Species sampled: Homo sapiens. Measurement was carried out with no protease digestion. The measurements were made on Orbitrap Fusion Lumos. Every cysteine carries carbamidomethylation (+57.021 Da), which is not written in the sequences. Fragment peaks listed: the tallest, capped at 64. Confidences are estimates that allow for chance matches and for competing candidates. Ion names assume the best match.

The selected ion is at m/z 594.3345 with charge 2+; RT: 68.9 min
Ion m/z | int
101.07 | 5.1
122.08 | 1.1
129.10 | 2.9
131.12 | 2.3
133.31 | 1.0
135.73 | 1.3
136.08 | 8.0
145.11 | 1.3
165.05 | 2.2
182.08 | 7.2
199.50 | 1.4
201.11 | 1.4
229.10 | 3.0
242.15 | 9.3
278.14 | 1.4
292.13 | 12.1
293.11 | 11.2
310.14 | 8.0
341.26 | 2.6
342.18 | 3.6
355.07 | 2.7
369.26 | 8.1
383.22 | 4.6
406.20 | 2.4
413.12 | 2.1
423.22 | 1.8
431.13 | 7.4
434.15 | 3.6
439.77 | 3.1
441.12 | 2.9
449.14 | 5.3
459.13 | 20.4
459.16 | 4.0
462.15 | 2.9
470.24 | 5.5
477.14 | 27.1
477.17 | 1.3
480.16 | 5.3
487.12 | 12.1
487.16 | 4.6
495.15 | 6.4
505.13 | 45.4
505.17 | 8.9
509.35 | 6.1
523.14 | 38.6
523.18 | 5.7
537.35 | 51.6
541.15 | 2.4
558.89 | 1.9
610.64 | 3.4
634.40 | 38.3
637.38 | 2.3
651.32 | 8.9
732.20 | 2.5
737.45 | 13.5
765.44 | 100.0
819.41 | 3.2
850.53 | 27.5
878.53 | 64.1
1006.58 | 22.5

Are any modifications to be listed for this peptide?
No, there is none to report.

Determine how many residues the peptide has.
Length: 10 residues.

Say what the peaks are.
y_1 182.08, y_2 310.14, y_3 423.22, y_5 651.32, y_7 819.41, b_3 369.26, b_5 537.35, b_6 634.40, b_7 765.44, b_7++ 383.22, b_8 878.53, b_8++ 439.77, b_9 1006.58, y_2-H2O 292.13, y_2-NH3 293.11, y_3-NH3 406.20, a_3 341.26, a_5 509.35, a_7 737.45, a_8 850.53, internal-PM-CO 201.11, internal-PM 229.10, internal-LQ 242.15, internal-PML 342.18, internal-PMLQ 470.24, Imm-Q 101.07, Imm-Y 136.08

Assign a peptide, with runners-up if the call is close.
RVLPAPMLQY, 0.99